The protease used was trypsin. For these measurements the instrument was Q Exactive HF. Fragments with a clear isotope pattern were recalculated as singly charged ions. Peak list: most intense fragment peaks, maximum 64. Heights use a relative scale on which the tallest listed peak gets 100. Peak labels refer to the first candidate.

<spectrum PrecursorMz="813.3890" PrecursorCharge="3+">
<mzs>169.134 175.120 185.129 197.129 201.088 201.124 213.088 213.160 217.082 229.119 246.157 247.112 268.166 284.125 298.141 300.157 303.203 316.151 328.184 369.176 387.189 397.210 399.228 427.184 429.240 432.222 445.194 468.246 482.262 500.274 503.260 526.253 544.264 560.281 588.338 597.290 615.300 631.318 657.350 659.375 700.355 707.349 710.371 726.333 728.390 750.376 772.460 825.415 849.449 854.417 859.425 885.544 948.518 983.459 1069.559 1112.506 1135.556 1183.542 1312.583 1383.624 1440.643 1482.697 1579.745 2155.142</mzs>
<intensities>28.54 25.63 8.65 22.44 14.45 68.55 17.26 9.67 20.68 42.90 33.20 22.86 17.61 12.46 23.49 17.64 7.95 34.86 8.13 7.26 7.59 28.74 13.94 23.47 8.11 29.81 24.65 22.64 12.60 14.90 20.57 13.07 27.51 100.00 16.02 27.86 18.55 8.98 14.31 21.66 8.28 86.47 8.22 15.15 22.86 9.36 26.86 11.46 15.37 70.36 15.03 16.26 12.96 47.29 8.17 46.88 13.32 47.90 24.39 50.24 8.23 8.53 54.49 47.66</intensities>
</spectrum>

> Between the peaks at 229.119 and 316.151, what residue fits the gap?
Gap of 87.032 observed, consistent with residue mass 87.032 for serine (S).

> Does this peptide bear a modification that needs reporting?
None to report.

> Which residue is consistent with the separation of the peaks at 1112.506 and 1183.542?
Taking the difference yields 71.036, in agreement with alanine (A), residue mass 71.037.

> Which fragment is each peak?
int. PV-CO 169.134
y1 175.120
int. LA 185.129
int. PV 197.129
int. AE 201.088
a2 201.124
int. VL 213.160
int. SE 217.082
b2 229.119
y2 246.157
int. PVA 268.166
b3-H2O 298.141
int. VAE 300.157
b3 316.151
int. PVAE 397.210
b4-H2O 427.184
int. ISEV 429.240
y4 432.222
b4 445.194
int. PVAEA 468.246
y5 503.260
b5-H2O 526.253
b5 544.264
y6 560.281
int. PVAEAE 597.290
b6 657.350
y7 707.349
b7-H2O 710.371
b7 728.390
y8 854.417
b8 859.425
y9 983.459
y10 1112.506
y11 1183.542
y12 1312.583
y13 1383.624
y14 1482.697
y15 1579.745

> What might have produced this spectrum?
DISEVLAMPVAEAEEFFGAGEAR (firm)